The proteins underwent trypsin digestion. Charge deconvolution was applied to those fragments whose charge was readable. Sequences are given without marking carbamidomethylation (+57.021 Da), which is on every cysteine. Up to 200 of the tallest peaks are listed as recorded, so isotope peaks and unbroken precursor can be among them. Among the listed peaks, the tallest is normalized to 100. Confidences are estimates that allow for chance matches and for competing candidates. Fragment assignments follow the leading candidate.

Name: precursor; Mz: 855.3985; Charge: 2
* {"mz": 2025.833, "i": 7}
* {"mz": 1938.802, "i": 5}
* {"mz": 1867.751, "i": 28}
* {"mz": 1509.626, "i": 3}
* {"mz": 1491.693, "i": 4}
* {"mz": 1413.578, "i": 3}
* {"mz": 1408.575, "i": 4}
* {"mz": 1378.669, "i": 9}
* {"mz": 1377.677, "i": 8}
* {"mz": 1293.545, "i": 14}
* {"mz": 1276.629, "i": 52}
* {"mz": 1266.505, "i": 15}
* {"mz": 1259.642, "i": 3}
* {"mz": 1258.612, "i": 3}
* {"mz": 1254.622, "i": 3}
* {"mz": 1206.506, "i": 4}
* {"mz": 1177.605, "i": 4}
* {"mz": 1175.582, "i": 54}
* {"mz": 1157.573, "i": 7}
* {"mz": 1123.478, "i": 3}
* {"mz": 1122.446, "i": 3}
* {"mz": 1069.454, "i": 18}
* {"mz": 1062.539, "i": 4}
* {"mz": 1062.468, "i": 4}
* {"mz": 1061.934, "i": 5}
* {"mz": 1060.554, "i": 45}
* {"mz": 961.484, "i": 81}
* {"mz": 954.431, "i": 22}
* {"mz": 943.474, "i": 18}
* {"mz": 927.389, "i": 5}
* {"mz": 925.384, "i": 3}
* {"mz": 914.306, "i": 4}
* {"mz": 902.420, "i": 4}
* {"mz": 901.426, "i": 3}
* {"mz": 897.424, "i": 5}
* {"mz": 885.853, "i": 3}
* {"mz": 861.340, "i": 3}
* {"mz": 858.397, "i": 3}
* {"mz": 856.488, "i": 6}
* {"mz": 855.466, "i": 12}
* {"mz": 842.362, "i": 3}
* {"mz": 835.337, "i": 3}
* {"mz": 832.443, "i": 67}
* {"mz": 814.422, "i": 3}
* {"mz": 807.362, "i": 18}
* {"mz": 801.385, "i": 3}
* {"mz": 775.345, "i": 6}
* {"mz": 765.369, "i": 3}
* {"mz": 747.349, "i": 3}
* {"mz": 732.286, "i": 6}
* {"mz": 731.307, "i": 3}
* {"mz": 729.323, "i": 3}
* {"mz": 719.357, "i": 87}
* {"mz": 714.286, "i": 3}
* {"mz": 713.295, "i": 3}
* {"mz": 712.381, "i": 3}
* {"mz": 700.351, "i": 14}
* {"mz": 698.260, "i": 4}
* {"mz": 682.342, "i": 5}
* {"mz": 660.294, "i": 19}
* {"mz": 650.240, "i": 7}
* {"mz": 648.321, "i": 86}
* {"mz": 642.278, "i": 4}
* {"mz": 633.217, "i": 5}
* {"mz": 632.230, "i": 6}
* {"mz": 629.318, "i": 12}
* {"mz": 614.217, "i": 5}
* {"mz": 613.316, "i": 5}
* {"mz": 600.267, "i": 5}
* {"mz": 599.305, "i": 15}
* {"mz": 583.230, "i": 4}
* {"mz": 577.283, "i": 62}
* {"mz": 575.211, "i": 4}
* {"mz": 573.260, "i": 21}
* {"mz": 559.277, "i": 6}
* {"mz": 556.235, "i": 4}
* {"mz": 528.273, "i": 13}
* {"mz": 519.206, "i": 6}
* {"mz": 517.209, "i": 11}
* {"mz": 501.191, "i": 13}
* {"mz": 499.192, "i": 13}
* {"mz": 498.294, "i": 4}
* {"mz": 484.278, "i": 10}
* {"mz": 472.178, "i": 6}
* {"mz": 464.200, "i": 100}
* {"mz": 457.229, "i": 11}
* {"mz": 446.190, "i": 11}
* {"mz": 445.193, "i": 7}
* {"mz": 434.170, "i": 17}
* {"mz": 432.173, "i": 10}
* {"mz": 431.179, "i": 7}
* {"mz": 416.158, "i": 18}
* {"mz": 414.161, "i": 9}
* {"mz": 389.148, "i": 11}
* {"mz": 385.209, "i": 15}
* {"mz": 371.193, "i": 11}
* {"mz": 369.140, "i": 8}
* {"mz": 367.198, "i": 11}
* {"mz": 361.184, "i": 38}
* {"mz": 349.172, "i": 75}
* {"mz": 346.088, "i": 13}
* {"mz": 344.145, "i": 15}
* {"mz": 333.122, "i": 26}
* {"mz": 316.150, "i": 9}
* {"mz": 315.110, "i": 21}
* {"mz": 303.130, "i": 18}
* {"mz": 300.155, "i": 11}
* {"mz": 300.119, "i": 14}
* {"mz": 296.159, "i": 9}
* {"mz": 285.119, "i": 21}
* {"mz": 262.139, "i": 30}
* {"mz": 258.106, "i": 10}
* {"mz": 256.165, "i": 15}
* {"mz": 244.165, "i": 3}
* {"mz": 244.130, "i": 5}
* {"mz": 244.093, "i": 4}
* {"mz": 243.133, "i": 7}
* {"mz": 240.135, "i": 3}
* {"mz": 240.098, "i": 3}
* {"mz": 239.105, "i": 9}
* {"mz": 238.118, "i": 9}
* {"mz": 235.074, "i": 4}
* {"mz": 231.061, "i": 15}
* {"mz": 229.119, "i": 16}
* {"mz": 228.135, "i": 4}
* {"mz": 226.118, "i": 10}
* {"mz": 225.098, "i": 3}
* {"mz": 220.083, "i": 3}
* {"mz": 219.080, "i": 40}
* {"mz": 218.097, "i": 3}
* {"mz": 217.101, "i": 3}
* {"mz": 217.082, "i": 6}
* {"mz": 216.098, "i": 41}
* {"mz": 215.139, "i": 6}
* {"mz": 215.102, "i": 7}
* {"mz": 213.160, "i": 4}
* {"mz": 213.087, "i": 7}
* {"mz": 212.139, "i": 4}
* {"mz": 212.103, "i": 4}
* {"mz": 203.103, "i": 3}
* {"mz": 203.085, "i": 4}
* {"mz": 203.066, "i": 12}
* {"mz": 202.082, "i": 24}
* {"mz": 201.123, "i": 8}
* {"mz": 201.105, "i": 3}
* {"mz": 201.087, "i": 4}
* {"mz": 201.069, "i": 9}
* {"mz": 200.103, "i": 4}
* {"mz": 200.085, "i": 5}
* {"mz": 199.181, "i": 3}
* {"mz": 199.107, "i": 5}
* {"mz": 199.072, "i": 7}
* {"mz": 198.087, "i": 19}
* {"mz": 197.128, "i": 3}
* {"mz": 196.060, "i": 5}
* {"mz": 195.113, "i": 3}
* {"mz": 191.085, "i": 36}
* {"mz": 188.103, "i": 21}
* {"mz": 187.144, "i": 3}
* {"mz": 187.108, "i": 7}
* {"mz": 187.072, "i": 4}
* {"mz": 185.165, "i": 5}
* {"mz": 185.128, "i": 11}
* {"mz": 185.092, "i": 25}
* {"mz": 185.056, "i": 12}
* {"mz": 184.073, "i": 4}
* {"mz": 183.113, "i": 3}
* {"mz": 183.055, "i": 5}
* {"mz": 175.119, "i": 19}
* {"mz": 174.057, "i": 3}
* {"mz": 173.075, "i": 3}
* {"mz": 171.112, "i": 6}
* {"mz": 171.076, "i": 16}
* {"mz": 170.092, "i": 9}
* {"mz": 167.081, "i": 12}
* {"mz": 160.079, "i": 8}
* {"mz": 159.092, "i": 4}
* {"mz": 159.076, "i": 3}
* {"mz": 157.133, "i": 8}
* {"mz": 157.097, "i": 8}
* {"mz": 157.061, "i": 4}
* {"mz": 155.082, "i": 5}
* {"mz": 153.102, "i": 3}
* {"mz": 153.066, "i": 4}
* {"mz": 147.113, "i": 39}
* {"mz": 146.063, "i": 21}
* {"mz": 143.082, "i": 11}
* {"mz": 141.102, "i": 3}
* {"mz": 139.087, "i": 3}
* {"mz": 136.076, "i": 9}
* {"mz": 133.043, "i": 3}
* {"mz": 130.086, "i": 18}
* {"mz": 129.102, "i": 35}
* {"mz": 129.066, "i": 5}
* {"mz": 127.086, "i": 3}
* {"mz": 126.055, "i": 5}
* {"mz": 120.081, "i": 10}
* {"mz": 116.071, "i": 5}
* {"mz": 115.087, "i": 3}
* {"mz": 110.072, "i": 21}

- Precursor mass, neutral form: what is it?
  The neutral mass is 1708.782 Da, from (m/z − 1.00728) × 2.

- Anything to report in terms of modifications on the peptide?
  No.

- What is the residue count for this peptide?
  It contains 16 residues.

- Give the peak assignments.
  464.20 [y4], 719.36 [y7], 648.32 [y6], 961.48 [y9], 349.17 [y3], 832.44 [y8], 577.28 [y5], 1175.58 [y11], 1276.63 [y12], 1060.55 [y10], 216.10 [internal NT], 219.08 [b2], 147.11 [y1], 191.09 [a2], 129.10 [y1-H2O], 262.14 [y2], 333.12 [b3], 185.09 [internal TT-H2O], 202.08 [internal SN], 188.10 [internal NT-CO], 315.11 [b3-H2O], 285.12 [internal SNT-H2O], 198.09 [internal NT-H2O], 303.13 [internal SNT], 130.09 [y1-NH3], 416.16 [b4-H2O], 943.47 [y9-H2O], 434.17 [b4], 229.12 [internal VE], 344.15 [internal DVE], 256.17 [internal LAA], 385.21 [internal ELAA], 185.06 [internal DS-H2O], 203.07 [internal DS], 446.19 [y4-H2O], 457.23 [internal DVEL], 300.16 [internal AID], 185.13 [internal LA], 517.21 [b5-H2O], 371.19 [internal AAID], 143.08 [internal AA], 432.17 [internal NTTD], 201.07 [b2-H2O], 316.15 [internal TDV], 1378.67 [y13 iso1], 157.13 [internal LA-CO], 1377.68 [y13], 201.12 [internal VE-CO], 445.19 [internal TDVE], 243.13 [internal EL], 187.11 [internal DV-CO], 199.07 [internal TD-H2O], 215.10 [internal DV], 650.24 [b6], 1157.57 [y11-H2O], 431.18 [internal IDSD], 217.08 [internal TD], 632.23 [b6-H2O], 559.28 [y5-H2O], 215.14 [internal EL-CO], 732.29 [b7-NH3], 244.13 [y2-H2O], 633.22 [b6-NH3], 184.07 [internal SN-H2O], 203.09 [internal SN iso1], 1062.47 [b10], 1258.61 [y12-H2O], 115.09 [internal AA-CO], 220.08 [b2 iso1], 731.31 [b7-H2O], 203.10 [internal TT], 217.10 [internal NT iso1]

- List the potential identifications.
  MSNTTDVELAAIDSDK
Probability correct: 0.99
Not ruled out: n/a

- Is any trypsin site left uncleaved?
  Count: 0.

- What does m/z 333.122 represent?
  The peak at m/z 333.122 comes from b3, that is, the first 3 residues (MSN), charge 1+.